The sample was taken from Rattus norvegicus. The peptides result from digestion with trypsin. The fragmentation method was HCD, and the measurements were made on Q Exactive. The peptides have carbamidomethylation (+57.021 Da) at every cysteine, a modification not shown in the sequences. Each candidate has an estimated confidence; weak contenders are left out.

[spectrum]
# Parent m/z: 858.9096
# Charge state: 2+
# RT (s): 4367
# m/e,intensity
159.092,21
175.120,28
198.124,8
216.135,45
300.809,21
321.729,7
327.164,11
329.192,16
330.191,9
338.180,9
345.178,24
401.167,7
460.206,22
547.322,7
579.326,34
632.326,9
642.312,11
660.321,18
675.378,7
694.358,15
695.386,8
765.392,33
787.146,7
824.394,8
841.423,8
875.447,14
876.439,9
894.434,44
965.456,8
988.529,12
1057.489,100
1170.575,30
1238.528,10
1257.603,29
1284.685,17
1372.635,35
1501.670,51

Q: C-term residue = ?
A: R, that is, arginine.

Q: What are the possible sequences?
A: SKEDSIYEADLQYR
Estimated confidence: firm

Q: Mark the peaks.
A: 175.120 y1 | 198.124 b2-H2O | 216.135 b2 | 327.164 b3-H2O | 338.180 y2 | 345.178 b3 | 460.206 b4 | 579.326 y4 | 632.326 a6 | 642.312 b6-H2O | 660.321 b6 | 694.358 y5 | 765.392 y6 | 894.434 y7 | 1057.489 y8 | 1170.575 y9 | 1257.603 y10 | 1372.635 y11 | 1501.670 y12